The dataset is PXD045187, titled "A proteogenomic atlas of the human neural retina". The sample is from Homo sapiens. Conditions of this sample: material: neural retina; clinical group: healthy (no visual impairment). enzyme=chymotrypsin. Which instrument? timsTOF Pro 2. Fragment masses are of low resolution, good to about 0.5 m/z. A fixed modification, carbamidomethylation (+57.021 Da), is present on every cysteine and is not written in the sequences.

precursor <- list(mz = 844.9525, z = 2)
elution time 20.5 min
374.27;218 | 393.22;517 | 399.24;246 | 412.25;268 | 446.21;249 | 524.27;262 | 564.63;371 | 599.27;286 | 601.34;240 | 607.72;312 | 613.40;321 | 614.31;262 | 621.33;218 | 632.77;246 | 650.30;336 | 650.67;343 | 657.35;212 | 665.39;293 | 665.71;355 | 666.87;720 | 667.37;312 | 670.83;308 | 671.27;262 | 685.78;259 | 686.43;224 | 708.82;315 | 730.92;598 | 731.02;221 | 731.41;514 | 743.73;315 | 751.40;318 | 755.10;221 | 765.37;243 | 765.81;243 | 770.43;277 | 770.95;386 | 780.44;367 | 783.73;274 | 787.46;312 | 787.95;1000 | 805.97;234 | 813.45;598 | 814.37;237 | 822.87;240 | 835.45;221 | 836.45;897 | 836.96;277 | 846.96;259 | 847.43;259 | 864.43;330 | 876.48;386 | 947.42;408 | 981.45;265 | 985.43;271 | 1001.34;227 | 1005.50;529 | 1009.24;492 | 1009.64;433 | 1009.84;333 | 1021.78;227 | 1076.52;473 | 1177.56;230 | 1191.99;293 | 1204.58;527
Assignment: DIKKQAEILQESRM (prob. 99%)
Mods: none | Chemical formula: C71H125N21O24S | Monoisotopic mass: 1687.8927 Da | Error: -1.3 ppm | Explained intensity: 27% | Cleavages seen: 10 of 13 | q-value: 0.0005 | Protein's organism: Homo sapiens | Precursor neutral mass: 1687.890 Da | Residues whose order the peaks leave open: Q10-E11, S12-R13
Annotation: {"393.22": "y3", "613.40": "b5", "650.30": "y5", "666.87": "y11++", "730.92": "y12++", "770.43": "b13++", "787.46": "y13++", "813.45": "b7", "814.37": "b7 isotope", "876.48": "y7", "1005.50": "y8", "1076.52": "y9", "1204.58": "y10"}